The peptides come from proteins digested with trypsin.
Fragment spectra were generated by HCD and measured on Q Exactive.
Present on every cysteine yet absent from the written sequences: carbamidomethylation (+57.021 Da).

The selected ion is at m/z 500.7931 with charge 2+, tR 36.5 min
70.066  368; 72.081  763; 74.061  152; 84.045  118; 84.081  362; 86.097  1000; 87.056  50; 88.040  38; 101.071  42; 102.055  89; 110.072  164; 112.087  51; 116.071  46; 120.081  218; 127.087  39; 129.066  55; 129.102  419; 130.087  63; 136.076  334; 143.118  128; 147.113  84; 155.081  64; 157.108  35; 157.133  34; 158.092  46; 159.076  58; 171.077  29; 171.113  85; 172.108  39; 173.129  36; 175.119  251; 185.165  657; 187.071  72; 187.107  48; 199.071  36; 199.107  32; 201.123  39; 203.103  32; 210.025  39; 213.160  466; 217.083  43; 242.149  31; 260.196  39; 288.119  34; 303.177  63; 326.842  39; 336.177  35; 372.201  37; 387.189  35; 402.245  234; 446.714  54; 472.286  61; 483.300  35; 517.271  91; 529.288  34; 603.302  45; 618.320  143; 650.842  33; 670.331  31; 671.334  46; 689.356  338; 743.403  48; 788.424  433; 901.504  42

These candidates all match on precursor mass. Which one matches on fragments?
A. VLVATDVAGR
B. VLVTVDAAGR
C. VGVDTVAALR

Choice A, VLVATDVAGR.

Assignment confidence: 99%
Ion assignments:
175.119 y1
303.177 y3
402.245 y4
517.271 y5
618.320 y6
689.356 y7
788.424 y8
901.504 y9
213.160 b2
157.108 y1-H2O
158.092 y1-NH3
336.177 y7-H2O++
185.165 a2
101.071 AG-CO internal
129.066 AG internal
143.118 VA-CO internal
171.113 VA internal
199.071 TD-H2O internal
217.083 TD internal
288.119 ATD internal
387.189 VATD internal
72.081 Imm-V
74.061 Imm-T
86.097 Imm-L/I
88.040 Imm-D
112.087 Imm-R-NH3